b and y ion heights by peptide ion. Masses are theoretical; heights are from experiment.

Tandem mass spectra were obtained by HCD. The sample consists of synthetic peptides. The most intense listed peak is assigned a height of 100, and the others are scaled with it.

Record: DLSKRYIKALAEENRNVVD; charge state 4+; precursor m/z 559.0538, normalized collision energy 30
<peaks>
634.678|100.0 b16^3
667.701|66.0 b17^3
134.045|19.2 y1
951.513|10.6 b16^2
594.859|9.6 b10^2
596.664|7.4 b15^3
630.377|7.4 b11^2
233.113|6.4 y2
502.798|5.3 b8^2
538.317|5.3 b9^2
700.724|4.3 b18^3
1001.047|4.3 b17^2
597.323|3.2 y15^3
669.032|3.2 y17^3
694.898|3.2 b12^2
229.118|1.1 b2
463.601|1.1 b12^3
602.326|1.1 y5
716.369|1.1 y6
759.420|1.1 b13^2
</peaks>

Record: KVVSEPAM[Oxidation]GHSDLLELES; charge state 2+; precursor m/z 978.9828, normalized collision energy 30
<peaks>
805.398|100.0 b15^2
684.335|52.0 b13^2
861.940|50.0 b16^2
627.793|48.0 b12^2
543.314|41.0 b5
740.877|37.0 b14^2
926.461|32.0 b17^2
327.239|22.0 b3
1414.652|12.0 y13
228.171|10.0 b2
235.092|7.0 y2
1052.519|7.0 b10
1254.578|6.0 b12
348.177|5.0 y3
414.271|5.0 b4
915.460|4.0 b9
1139.551|4.0 b11
1367.662|4.0 b13
1480.746|4.0 b14
477.219|3.0 y4
526.763|3.0 b10^2
711.404|3.0 b7
</peaks>

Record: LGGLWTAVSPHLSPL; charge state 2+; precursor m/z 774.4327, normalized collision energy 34
<peaks>
228.134|100.0 b3
229.155|66.0 y2
663.382|44.0 y6
1021.568|28.0 y10
171.113|22.0 b2
750.414|21.0 y7
341.218|18.0 b4
1207.647|18.0 y11
566.330|17.0 y5
920.520|17.0 y9
527.298|16.0 b5
316.187|13.0 y3
849.483|9.0 y8
628.345|7.0 b6
699.382|5.0 b7
1119.595|5.0 b11
1319.711|5.0 b13
1232.679|3.0 b12
1320.731|3.0 y12
604.327|2.0 y11^2
798.451|2.0 b8
885.483|2.0 b9
1434.774|2.0 y14
560.301|1.0 b11^2
1377.753|1.0 y13
</peaks>

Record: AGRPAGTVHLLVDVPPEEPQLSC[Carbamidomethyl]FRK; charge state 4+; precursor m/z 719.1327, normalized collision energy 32
<peaks>
644.362|100.0 b13^2
744.369|76.0 y12^2
424.230|66.0 b9^2
480.772|48.0 b10^2
693.896|48.0 b14^2
518.274|47.0 y8^2
710.394|32.0 b8
1035.540|32.0 y8
537.314|29.0 b11^2
697.345|22.0 y5
810.429|20.0 y6
586.849|15.0 b12^2
1386.785|13.0 b14
1287.717|10.0 b13
847.453|9.0 b9
938.488|9.0 y7
957.493|8.0 y16^2
147.113|7.0 y1
610.313|7.0 y4
695.843|7.0 y11^2
742.423|7.0 b15^2
919.992|7.0 b18^2
1390.678|7.0 y11
611.326|6.0 b7
855.470|6.0 b17^2
851.417|5.0 y14^2
1487.731|5.0 y12
900.951|4.0 y15^2
1164.583|4.0 y9
285.167|3.0 b3
303.214|3.0 y2
793.903|3.0 y13^2
960.537|3.0 b10
1293.626|3.0 y10
129.066|2.0 b2
349.176|2.0 y5^2
405.718|2.0 y6^2
450.282|2.0 y3
496.582|2.0 y12^3
510.278|2.0 b6
582.795|2.0 y9^2
1073.621|2.0 b11
638.664|1.0 y16^3
676.359|1.0 y17^3
</peaks>

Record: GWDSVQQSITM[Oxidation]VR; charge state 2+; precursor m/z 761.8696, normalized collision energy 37
<peaks>
244.108|100.0 b2
722.387|31.0 y6
522.270|29.0 y4
978.504|29.0 y8
359.135|28.0 b3
175.119|27.0 y1
850.445|24.0 y7
446.167|17.0 b4
274.187|14.0 y2
635.354|11.0 y5
421.223|10.0 y3
1164.604|5.0 y10
545.235|4.0 b5
1077.572|4.0 y9
1279.631|4.0 y11
</peaks>

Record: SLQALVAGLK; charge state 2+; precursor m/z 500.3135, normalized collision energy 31
<peaks>
671.445|100.0 y7
799.504|99.0 y8
388.255|45.0 y4
201.123|40.0 b2
600.408|37.0 y6
487.324|31.0 y5
317.218|18.0 y3
329.182|14.0 b3
147.113|7.0 y1
400.219|7.0 b4
260.197|5.0 y2
400.255|4.0 y8^2
300.708|3.0 y6^2
456.797|2.0 y9^2
513.303|2.0 b5
</peaks>

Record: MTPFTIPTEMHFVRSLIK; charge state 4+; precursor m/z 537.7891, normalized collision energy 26
<peaks>
729.400|100.0 y12^2
639.354|74.0 y16^3
486.603|46.0 y12^3
836.466|29.0 y14^2
233.095|28.0 b2
578.264|9.0 b5
630.350|9.0 y10^2
680.874|9.0 y11^2
673.036|8.0 y17^3
785.942|8.0 y13^2
910.000|8.0 y15^2
565.829|6.0 y9^2
187.144|5.0 y3^2
500.309|5.0 y8^2
147.113|4.0 y1
477.217|2.0 b4
524.297|2.0 y13^3
607.003|2.0 y15^3
862.551|2.0 y7
260.197|1.0 y2
</peaks>

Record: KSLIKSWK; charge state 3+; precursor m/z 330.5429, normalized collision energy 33
<peaks>
420.224|100.0 y3
147.113|76.2 y1
333.192|52.4 y2
548.319|52.4 y4
661.403|38.1 y5
329.218|28.6 b3
216.134|11.9 b2
331.205|7.1 y5^2
387.747|7.1 y6^2
431.263|7.1 y7^2
442.302|4.8 b4
274.663|2.4 y4^2
</peaks>

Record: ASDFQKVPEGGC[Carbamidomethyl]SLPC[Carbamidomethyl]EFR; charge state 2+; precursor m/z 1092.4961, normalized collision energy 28
<peaks>
1408.598|100.0 y12
776.394|90.0 b7
708.313|17.0 y5
549.230|14.0 b5
677.325|13.0 b6
1507.667|12.0 y13
955.948|8.0 y16^2
818.385|7.0 y14^2
322.187|6.0 y2
421.172|6.0 b4
1182.503|6.0 y10
1002.489|5.0 b9
1476.679|3.0 b14
175.119|2.0 y1
274.103|2.0 b3
</peaks>

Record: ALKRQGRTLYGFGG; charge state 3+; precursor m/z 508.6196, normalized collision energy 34
<peaks>
622.865|100.0 b11^2
133.061|33.0 y2
696.399|23.0 b12^2
724.910|8.0 b13^2
594.354|7.0 b10^2
512.822|4.0 b9^2
670.365|4.0 y12^2
185.128|3.0 b2
280.129|3.0 y3
405.756|1.0 b7^2
456.280|1.0 b8^2
469.325|1.0 b4
</peaks>

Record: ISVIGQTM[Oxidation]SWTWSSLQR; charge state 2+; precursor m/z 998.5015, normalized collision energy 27
<peaks>
1583.727|100.0 y13
877.453|69.0 y7
590.326|61.0 y5
1150.564|60.0 y9
300.192|57.0 b3
776.405|56.0 y6
848.909|55.0 y14^2
1398.647|55.0 y11
1297.599|46.0 y10
1063.532|35.0 y8
503.294|33.0 y4
792.367|29.0 y13^2
175.119|27.0 y1
303.178|21.0 y2
201.123|17.0 b2
413.276|17.0 b4
416.262|14.0 y3
898.443|13.0 y15^2
598.356|12.0 b6
1526.706|12.0 y12
1696.811|12.0 y14
</peaks>

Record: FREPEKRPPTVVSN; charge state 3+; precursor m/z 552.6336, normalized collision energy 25
<peaks>
718.904|100.0 b12^2
220.093|73.0 y2
133.061|48.0 y1
669.370|41.0 b11^2
762.420|34.0 b13^2
319.161|6.0 y3
499.293|5.0 y9^2
713.383|5.0 y7
472.259|4.0 b7^2
619.836|4.0 b10^2
659.315|3.0 b5
433.219|2.0 b3
612.341|1.0 y11^2
</peaks>

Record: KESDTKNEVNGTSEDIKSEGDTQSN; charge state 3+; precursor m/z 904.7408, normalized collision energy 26
<peaks>
220.093|100.0 y2
817.861|49.4 b15^2
1247.065|48.1 b23^2
133.061|40.5 y1
1132.512|34.2 b21^2
1046.487|26.6 b19^2
1183.036|26.6 b22^2
874.403|25.3 b16^2
965.417|24.0 y9
938.450|22.8 b17^2
460.204|20.3 b4
348.151|17.7 y3
652.310|17.7 b12^2
516.254|16.5 b9^2
1031.500|13.9 b9
573.275|12.7 b10^2
689.346|12.7 b6
760.347|12.7 b14^2
1127.009|12.7 y21^2
601.786|10.1 b11^2
1074.998|10.1 b20^2
1078.501|10.1 y10
1228.039|10.1 y23^2
449.199|8.9 y4
981.966|8.9 b18^2
1290.581|8.9 b24^2
466.720|7.6 b8^2
837.322|7.6 y8
1193.528|7.6 y11
621.247|6.3 y6
1145.543|6.3 b10
258.145|5.1 b2
695.826|5.1 b13^2
</peaks>

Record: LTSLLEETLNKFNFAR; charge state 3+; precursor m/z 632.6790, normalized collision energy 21
<peaks>
841.449|100.0 y14^2
215.139|36.0 b2
741.391|32.0 y12^2
684.849|25.0 y11^2
891.973|22.0 y15^2
797.933|11.0 y13^2
620.328|7.0 y10^2
415.255|4.0 b4
555.806|4.0 y9^2
528.339|3.0 b5
302.171|2.0 b3
448.741|2.0 y7^2
505.283|2.0 y8^2
507.267|2.0 y4
654.336|2.0 y5
</peaks>